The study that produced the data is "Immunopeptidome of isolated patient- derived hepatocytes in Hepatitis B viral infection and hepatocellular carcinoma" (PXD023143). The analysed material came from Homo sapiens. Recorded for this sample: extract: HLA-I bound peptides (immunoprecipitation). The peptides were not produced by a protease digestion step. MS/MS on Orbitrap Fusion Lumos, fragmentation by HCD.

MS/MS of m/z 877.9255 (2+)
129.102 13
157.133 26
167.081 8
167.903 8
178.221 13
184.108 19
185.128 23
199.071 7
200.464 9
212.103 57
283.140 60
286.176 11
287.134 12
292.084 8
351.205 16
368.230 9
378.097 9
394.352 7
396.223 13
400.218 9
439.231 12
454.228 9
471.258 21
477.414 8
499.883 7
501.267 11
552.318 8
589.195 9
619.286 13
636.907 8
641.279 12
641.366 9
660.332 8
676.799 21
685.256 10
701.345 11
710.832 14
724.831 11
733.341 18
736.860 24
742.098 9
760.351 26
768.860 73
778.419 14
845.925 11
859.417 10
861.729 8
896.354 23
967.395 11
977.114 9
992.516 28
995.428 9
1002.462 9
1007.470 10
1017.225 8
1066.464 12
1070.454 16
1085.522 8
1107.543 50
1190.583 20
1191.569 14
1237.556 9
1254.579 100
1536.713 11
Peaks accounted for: b12 at 1254.579, b15++ at 768.860, internal PNA at 283.140, internal PN at 212.103, b11 at 1107.543, b10 at 992.516, b15-NH3++ at 760.351, a2 at 157.133, b2 at 185.128, b5 at 471.258, b12-CH4SO at 1190.583, internal PN-CO at 184.108, b14++ at 733.341, b8 at 778.419, internal PNAL at 396.223, internal TNA at 287.134, b3 at 286.176, b14-NH3++ at 724.831, b15 at 1536.713, y5 at 501.267, prec-CH4SO++ at 845.925, b5-NH3 at 454.228, b7 at 641.366, internal DDM[Oxidation] at 378.097, b12-NH3 at 1237.556, b4 at 400.218, b6-H2O at 552.318
Hits:
1. ALTNAVAHVDDM[Oxidation]PNALS, 99%
Formula: C73H119N21O27S; Monoisotopic mass: 1753.8305 Da; Error: +3.4 ppm; Backbone bonds with an ion: 11 of 16; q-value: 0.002; Protein: Hemoglobin subunit alpha (HBA1, P69905); Precursor neutral mass: 1753.836 Da; Order not shown by the fragments: A1-L2, V6-A7, V9-D10, P13-N14, L16-S17